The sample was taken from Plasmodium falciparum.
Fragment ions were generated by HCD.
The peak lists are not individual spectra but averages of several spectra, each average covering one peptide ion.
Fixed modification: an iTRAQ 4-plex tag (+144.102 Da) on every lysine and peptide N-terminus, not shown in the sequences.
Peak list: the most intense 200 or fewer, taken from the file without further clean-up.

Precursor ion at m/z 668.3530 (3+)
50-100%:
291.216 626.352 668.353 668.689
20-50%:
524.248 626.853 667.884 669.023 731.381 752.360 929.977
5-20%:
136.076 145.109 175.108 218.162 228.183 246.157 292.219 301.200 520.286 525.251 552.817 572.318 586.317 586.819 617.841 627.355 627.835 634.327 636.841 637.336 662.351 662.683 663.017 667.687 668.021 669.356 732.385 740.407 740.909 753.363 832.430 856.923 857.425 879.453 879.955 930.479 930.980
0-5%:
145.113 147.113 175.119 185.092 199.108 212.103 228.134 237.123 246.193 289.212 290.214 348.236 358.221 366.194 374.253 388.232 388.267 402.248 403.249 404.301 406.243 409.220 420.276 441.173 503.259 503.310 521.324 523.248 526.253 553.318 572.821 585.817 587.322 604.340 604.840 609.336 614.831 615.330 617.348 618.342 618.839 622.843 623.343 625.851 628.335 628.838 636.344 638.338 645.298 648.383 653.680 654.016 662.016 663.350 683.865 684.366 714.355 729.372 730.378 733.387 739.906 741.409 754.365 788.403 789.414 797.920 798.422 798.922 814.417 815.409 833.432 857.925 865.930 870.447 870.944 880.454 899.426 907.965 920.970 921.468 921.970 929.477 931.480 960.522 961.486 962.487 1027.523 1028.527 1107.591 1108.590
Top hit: TYDLDFKTPNNDK, probability 99%
Intensity explained: 76%
Interpreted peaks:
parent+++	668.353
parent+++ M+1	668.689
y8++	626.352
y1+	291.216
parent+++ M+2	669.023
y5+	731.381
b3+	524.248
b5+	752.360
y8++ M+1	626.853
parent+++ M+3	669.356
b7++	586.317
cleaved tag	145.109
y6+	832.430
y10++	740.407
y5+ M+1	732.385
b5+ M+1	753.363
parent-H2O+++ M+1	662.683
b4+	637.336
y8++ M+2	627.355
a1+	218.162
parent-H2O+++	662.351
b8-H2O++	627.835
y12++	879.453
b7++ M+1	586.819
b1+	246.157
b12++	856.923
y10++ M+1	740.909
b3+ M+1	525.251
parent-H2O+++ M+2	663.017
b8++	636.841
y1+ M+1	292.219
imm Y	136.076
b12++ M+1	857.425
y12++ M+1	879.955
y3+	520.286
y8-NH3++	617.841
y4+	634.327
y7++	552.817
parent-H2O+++ M+3	663.350
y11++	797.920
y2+	406.243
y6+ M+1	833.432
b8-H2O++ M+1	628.335
b12++ M+2	857.925
y9++	683.865
y5-NH3+	714.355
y12++ M+2	880.454
y5++	366.194
y8-H2O++	617.348
y10++ M+2	741.409
y8-NH3++ M+1	618.342
y11++ M+1	798.422
y7++ M+1	553.318
y9++ M+1	684.366
y6-H2O+	814.417
internal LDFK	648.383
b2+	409.220
internal FKT	521.324
b7++ M+2	587.322
internal FK	420.276
internal TP	199.108
internal PNND	441.173
y6-NH3+	815.409
internal FKT-H2O	503.310
b5+ M+2	754.365
b8-H2O++ M+2	628.838
internal DFKT	636.344
internal PN	212.103
y5+ M+2	733.387
b4+ M+1	638.338
b6+	899.426
y11++ M+2	798.922
a4+	609.336
y3-NH3+	503.259
y2-H2O+	388.232
y12-H2O++	870.447
y12-H2O++ M+1	870.944
y8-NH3++ M+2	618.839
internal KT	374.253
b3+ M+2	526.253